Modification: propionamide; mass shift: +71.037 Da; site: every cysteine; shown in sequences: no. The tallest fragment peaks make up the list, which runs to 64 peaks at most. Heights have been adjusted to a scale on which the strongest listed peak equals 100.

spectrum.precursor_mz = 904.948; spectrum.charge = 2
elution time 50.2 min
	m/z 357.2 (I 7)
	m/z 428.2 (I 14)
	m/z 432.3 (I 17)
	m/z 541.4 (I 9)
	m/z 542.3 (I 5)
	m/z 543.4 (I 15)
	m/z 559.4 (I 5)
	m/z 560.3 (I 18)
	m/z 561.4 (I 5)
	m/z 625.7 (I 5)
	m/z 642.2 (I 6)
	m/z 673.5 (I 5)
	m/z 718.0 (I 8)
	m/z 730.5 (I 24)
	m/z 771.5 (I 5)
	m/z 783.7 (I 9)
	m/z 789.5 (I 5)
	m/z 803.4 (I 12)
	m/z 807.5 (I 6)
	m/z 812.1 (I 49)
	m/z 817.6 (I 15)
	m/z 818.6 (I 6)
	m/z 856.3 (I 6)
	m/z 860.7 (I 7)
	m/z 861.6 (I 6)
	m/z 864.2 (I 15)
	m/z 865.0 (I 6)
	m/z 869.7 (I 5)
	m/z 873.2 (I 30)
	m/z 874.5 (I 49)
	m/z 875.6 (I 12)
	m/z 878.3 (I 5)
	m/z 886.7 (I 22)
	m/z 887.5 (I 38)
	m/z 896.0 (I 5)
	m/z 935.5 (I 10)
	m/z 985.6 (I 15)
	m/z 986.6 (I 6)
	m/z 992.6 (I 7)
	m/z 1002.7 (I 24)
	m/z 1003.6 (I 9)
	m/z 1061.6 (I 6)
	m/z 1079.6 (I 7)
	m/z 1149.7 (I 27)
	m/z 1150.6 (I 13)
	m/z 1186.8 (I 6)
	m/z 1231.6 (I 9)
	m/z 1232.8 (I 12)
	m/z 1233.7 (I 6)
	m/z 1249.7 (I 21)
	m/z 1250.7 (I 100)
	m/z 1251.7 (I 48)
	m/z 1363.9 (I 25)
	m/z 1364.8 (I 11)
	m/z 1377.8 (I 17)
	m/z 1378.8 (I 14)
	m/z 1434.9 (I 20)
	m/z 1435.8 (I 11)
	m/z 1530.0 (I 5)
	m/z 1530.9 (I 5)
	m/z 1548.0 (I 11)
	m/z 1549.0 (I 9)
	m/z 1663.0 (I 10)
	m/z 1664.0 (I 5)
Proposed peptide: SVGMAITM(ox)QGSGIQGLDK (confidence 99%)
Elemental formula: C74H129N21O27S2 | Explained intensity: 78% | Bonds covered: 15 of 17 | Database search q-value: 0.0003 | From protein: Xanthine dehydrogenase subunit XdhD,molybdopterin-binding (XdhD, Q188G6) | Location: 448-465 | Species: Clostridioides difficile | Order taken from the database: S1-V2, G15-L16
Peaks accounted for:
y4: 432.3
y5: 560.3
y6: 673.5
y7: 730.5
y8: 817.6
y9: 874.5
y10: 1002.7
y11: 1149.7
y12: 1250.7
y13: 1363.9
y14: 1434.9
y14(2+): 718.0
y15(2+): 783.7
y16(2+): 812.1
b6: 559.4
b8: 807.5
b9: 935.5
b10: 992.6
b11: 1079.6
b13: 1249.7
b14: 1377.8
b16: 1548.0
b17: 1663.0
y5-NH3: 543.4
y10-NH3: 985.6
b4-H2O: 357.2
b5-H2O: 428.2
b6-H2O: 541.4
b8-H2O: 789.5
b11-H2O: 1061.6
b16-H2O: 1530.0
b16-NH3: 1530.9
prec-H2O(2+): 896.0
y5 iso1: 561.4
y8 iso1: 818.6
y9 iso1: 875.6
y10-NH3 iso1: 986.6
y10 iso1: 1003.6
y11 iso1: 1150.6
y12 iso1: 1251.7
y13 iso1: 1364.8
b14 iso1: 1378.8
y14 iso1: 1435.8
b16 iso1: 1549.0
b17 iso1: 1664.0

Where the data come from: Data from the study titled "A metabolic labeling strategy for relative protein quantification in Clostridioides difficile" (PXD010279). The specimen is from Clostridioides difficile 630. Cytosolic protein from sonicated cells, 14N sample mixed 1:1 with 15N heavy standard, SDS-PAGE with 10 gel slices, in-gel trypsin digestion, iRT peptides; nanoLC C18 80 min gradient, LTQ Orbitrap Velos Pro, top-20 DDA. Recorded for this sample: strain: 630Δerm; material: cells; extract: cytosolic protein fraction; medium: brain heart infusion (BHI) complex medium; time: late exponential phase; internal standard: 15N-labelled cells grown on 15N-CDCM. The proteins had been digested by trypsin. The fragmentation method was CID, and the measurements were made on LTQ Orbitrap Velos. Low-resolution MS/MS; allow 0.5 m/z on fragment masses.